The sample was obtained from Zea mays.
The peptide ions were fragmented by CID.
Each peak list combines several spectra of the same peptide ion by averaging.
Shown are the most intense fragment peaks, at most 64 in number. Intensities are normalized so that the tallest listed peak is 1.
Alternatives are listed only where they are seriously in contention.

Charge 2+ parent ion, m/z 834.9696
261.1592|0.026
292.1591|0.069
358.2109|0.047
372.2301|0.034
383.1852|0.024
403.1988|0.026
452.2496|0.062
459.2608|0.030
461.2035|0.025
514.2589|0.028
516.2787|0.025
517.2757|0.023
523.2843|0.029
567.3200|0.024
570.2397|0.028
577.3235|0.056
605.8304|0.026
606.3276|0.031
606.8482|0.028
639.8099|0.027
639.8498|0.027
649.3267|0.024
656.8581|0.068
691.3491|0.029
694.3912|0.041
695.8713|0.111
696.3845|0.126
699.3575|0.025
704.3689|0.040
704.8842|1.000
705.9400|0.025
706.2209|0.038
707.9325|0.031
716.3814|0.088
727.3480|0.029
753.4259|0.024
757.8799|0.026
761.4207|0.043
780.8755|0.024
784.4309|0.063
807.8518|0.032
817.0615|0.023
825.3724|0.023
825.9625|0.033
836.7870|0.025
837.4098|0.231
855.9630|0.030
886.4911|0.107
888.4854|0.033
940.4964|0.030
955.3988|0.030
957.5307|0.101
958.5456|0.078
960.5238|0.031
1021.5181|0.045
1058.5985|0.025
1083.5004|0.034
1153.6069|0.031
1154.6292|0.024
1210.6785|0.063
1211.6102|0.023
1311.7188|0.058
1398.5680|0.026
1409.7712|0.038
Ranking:
1. FLPTGPVAGLAEQQLK [99%]
Modified residues: none; Monoisotopic mass: 1667.9247 Da; Explained intensity: 63%; Residues the ladder does not order: P6-V7, G9-L10, A11-E12, L15-K16
Peak annotations:
b2 261.1592
b3 358.2109
internal PTGPV 452.2496
b4 459.2608
b5 516.2787
internal PTGPVA 523.2843
y11 2+ 577.3235
y12 2+ 605.8304
y12 2+ M+1 606.3276
b7-H2O 694.3912
y14-H2O 2+ 695.8713
y14-NH3 2+ 696.3845
y6-NH3 699.3575
y14 2+ 704.8842
y6 716.3814
y15 2+ 761.4207
p-H2O 2+ 825.9625
y8 886.4911
y9-NH3 940.4964
y9 957.5307
y9 M+1 958.5456
b12 1153.6069
b12 M+1 1154.6292
y12 1210.6785
y13 1311.7188
b14 1409.7712